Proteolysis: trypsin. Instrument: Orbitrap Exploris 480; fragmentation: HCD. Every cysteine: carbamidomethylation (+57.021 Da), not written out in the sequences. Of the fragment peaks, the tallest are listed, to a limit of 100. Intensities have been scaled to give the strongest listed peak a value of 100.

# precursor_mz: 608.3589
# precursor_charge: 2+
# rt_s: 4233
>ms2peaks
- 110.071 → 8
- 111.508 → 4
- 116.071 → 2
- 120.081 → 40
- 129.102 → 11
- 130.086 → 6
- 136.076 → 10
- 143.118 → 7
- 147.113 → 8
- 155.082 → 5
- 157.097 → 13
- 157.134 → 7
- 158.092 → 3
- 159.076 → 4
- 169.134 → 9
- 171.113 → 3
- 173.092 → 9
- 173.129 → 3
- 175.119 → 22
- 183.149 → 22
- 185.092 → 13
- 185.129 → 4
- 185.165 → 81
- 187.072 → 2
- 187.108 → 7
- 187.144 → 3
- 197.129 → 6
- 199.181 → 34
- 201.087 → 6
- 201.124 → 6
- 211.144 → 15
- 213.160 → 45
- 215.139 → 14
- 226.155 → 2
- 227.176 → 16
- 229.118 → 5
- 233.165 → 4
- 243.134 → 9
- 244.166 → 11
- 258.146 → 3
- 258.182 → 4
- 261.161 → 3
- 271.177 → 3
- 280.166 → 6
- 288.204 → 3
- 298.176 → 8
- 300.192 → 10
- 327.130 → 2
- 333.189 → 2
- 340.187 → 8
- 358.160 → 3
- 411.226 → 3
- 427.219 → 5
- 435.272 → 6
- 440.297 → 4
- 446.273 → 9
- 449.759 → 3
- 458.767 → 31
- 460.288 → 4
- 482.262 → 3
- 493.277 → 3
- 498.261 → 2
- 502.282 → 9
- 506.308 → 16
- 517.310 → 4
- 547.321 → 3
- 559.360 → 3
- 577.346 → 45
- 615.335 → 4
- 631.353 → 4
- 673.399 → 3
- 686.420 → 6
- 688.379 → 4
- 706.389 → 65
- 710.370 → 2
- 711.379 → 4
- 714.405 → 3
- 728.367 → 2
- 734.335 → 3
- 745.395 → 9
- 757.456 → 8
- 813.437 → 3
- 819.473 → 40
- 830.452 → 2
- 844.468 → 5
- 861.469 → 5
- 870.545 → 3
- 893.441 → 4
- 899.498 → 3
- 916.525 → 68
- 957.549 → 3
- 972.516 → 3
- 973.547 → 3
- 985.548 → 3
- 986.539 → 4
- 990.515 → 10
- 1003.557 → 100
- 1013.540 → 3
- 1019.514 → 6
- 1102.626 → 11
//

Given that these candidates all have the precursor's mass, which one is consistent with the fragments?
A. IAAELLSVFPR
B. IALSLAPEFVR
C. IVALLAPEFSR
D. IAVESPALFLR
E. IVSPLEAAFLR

Result: E, IVSPLEAAFLR. The number of matched b and y ions is 3 for A, 3 for B, 5 for C, 5 for D and 14 for E.

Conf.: 99%
Fragment annotation:
1003.557,y9
185.165,a2
916.525,y8
706.389,y6
577.346,y5
213.160,b2
120.081,immonium F
819.473,y7
458.767,y8^2
183.149,internal PL-CO
175.119,y1
506.308,y4
211.144,internal PL
215.139,internal LE-CO
157.097,internal SP-CO
185.092,internal SP
1102.626,y10
300.192,b3
502.282,y9^2
243.134,internal LE
173.092,internal EA-CO
298.176,internal SPL
340.187,internal PLE
187.108,internal VS
201.087,internal EA
435.272,y3
280.166,internal SPL-H2O
427.219,internal SPLE
233.165,internal FL-CO
986.539,y9-NH3
688.379,y6-H2O
288.204,y2
411.226,internal PLEA
158.092,y1-NH3
482.262,internal PLEAA
493.277,y9-H2O^2
261.161,internal FL
449.759,y8-H2O^2
271.177,y2-NH3
985.548,y9-H2O
899.498,y8-NH3